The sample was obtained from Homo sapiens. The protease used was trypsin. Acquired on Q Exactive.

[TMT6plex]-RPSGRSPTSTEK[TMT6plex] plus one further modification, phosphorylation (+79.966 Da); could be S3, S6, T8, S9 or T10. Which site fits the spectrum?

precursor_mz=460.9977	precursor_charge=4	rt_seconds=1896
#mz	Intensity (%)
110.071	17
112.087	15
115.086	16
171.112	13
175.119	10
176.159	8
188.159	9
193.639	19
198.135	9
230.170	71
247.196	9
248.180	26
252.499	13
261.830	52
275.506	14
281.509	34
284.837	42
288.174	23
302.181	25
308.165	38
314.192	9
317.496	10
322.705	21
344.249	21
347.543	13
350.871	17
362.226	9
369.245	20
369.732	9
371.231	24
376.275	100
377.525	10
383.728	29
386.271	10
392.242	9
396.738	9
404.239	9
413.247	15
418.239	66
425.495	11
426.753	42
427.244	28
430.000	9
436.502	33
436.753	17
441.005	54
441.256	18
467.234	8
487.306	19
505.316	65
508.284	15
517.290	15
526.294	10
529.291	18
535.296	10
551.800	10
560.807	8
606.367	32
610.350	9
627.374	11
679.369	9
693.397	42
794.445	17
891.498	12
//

The modified residue is S6: [TMT6plex]-RPSGRS[Phospho]PTSTEK[TMT6plex]. What is seen for b6+++ at 317.496, y5 at 794.445 and y6 at 891.498 fits S6 and does not fit T8. Placement on S6 fits b5+++ at 261.830, b5++ at 392.242 and b4 at 627.374; placement on S3 does not. y4 at 693.397, y5 at 794.445 and y6 at 891.498 can be matched with the modification on S6, but not with it on S9.

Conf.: 99%
Marked peaks: 112.087 R-NH3 immonium; 193.639 b1++; 230.170 whole tag; 261.830 b5+++; 314.192 b4++; 317.496 b6+++; 376.275 y1; 383.728 b5-NH3++; 386.271 b1; 392.242 b5++; 426.753 b6-H3PO4++; 436.502 prec-H3PO4++++; 436.753 prec-H3PO4++++ 13C; 487.306 y2-H2O; 505.316 y2; 606.367 y3; 610.350 b4-NH3; 627.374 b4; 679.369 y11-H3PO4++; 693.397 y4; 794.445 y5; 891.498 y6